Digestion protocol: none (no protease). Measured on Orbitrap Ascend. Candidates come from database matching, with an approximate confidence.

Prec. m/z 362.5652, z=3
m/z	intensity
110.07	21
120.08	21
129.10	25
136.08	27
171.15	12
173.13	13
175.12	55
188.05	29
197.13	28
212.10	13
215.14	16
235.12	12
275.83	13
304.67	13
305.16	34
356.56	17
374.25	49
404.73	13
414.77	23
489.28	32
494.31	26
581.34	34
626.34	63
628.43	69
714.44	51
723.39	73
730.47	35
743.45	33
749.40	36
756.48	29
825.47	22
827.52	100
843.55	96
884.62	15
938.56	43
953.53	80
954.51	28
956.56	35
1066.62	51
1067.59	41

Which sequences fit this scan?
1. ELLRSIAKR: 99%

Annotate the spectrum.
y7: 843.55
y1: 175.12
y3: 374.25
y6: 730.47
b5-H2O: 581.34
b4-H2O: 494.31
parent-H2O+++: 356.56
a2: 215.14

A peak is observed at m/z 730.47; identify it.
The peak at m/z 730.47 belongs to y6, i.e. the last 6 residues (RSIAKR), charge 1+.

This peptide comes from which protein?
Pleckstrin homology-like domain family B member 1 (PHLDB1, Q86UU1), residues 836 to 844.